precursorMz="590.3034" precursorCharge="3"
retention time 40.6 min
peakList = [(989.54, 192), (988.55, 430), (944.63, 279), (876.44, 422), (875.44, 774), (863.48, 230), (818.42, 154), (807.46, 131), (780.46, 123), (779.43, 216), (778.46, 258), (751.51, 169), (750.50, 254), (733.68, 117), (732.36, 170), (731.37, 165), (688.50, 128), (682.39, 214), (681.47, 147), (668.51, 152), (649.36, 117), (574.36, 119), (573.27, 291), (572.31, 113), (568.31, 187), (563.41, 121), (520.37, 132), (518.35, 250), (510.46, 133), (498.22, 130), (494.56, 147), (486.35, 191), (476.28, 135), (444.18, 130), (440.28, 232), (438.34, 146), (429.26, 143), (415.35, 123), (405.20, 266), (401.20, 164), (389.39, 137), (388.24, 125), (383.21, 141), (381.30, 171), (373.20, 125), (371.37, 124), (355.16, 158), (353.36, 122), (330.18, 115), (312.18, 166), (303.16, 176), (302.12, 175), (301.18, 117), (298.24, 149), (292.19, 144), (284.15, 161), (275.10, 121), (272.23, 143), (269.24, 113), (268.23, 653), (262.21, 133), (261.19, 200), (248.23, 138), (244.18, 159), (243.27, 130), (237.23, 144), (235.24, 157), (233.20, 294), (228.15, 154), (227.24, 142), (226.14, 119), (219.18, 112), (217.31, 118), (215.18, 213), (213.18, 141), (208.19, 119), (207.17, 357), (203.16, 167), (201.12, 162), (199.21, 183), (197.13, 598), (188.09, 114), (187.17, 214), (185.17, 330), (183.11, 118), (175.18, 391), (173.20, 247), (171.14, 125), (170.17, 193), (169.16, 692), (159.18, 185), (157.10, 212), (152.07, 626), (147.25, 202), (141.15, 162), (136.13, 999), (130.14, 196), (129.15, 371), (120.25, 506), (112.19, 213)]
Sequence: [Delta:H(2)C(2)]-VAALEGDVLGSYQHGAR
Confidence: strong, 90%
Competing matches: none
Calculated mass: 1767.8904 Da; Error: -1.1 ppm; Intensity explained: 36%; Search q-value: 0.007; Protein: Elongation factor Ts (tsf, P0A6P3); Order not shown by the fragments: V1-A2, E5-D7, G15-A16
Fragment matches:
136.13	Y immonium
875.44	y8
169.16	a2
268.23	b3
152.07	y3^2
197.13	b2
988.55	y9
876.44	y8 isotope
175.18	y1
440.28	y4
682.39	b7
157.10	y1-H2O
989.54	y9 isotope
568.31	y5
303.16	y3
381.30	b4
731.37	y6
818.42	y7
228.15	y2-H2O
438.34	y8^2
476.28	b10^2

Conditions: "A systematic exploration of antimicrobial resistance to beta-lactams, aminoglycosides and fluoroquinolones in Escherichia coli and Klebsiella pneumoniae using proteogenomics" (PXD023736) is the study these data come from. The sample derives from Escherichia coli. Recorded for this sample: material: cell pellet; medium: Mueller-Hinton II broth; time: overnight culture. Cleavage enzyme: trypsin. Recorded with HCD fragmentation (instrument: Orbitrap Fusion Lumos). Fragment masses are of low resolution, good to about 0.5 m/z.